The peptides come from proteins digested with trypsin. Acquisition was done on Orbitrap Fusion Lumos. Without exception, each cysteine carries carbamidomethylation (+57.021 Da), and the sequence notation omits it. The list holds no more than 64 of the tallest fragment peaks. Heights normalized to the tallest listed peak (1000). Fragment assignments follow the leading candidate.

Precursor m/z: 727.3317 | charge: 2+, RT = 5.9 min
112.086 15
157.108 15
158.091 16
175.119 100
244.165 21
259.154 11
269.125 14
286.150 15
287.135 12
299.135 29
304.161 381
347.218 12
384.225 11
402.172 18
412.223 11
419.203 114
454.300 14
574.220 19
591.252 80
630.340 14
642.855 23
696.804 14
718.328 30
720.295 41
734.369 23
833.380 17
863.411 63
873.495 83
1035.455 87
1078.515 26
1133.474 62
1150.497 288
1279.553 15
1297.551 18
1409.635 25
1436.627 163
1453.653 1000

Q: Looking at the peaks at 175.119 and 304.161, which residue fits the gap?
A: Taking the difference yields 129.042, in agreement with glutamate (E), residue mass 129.043.

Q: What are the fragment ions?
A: y1 at 175.119, y2 at 304.161, y6 at 734.369, y7 at 863.411, y11 at 1297.551, b3 at 419.203, b5 at 591.252, b6 at 720.295, b7 at 833.380, b10 at 1150.497, b11 at 1279.553, y1-H2O at 157.108, y1-NH3 at 158.091, y2-H2O at 286.150, y2-NH3 at 287.135, b3-NH3 at 402.172, b5-NH3 at 574.220, b10-NH3 at 1133.474, precursor-H2O++ at 718.328, precursor at 1453.653, immonium R-NH3 at 112.086

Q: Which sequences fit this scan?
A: {"RFDGDELTTDER": "very high"}

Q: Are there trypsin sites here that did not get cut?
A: 1, on the C-terminal side of R1.

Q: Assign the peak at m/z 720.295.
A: mz=720.295; ion=b6; description=the first 6 residues (RFDGDE), charge 1+

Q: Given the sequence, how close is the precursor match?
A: That is an error of +0.5 ppm, since the calculated m/z is 727.3313.